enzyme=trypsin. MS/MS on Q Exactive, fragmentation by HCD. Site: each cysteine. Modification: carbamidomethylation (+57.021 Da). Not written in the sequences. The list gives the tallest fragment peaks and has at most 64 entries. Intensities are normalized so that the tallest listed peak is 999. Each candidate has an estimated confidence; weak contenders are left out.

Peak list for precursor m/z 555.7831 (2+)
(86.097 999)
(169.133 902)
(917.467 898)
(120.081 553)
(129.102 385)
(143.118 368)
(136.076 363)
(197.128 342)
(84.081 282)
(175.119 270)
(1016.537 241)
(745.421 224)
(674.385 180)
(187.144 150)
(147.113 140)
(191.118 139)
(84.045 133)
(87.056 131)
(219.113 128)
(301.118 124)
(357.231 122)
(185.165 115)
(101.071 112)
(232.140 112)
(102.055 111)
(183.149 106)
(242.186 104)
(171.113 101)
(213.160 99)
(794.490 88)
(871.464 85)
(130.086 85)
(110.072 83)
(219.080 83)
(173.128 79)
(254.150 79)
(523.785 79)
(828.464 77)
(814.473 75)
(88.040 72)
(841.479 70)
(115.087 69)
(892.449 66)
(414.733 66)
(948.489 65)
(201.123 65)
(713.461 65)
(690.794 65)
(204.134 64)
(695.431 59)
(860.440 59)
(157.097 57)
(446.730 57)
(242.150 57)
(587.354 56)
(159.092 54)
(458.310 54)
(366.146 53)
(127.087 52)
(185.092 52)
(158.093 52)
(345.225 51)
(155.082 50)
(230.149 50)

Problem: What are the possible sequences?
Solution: FAM[Oxidation]ASELLGR
Posterior probability: 99%
Competing matches: -

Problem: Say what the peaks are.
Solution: 84.05 immonium E-H2O, 86.10 immonium L/I, 102.06 immonium E, 120.08 immonium F, 158.09 y1-NH3, 175.12 y1, 191.12 a2, 219.11 b2, 232.14 y2, 345.23 y3, 366.15 b3, 414.73 y8-CH4SO++, 446.73 y8++, 458.31 y4, 523.79 precursor-CH4SO++, 587.35 y5, 674.39 y6, 745.42 y7, 892.45 y8

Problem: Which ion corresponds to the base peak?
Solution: Peak m/z 86.097 -> immonium L/I: the immonium ion of leucine or isoleucine.

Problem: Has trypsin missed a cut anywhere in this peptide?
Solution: Zero missed sites.

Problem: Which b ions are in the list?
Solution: b2 and b3.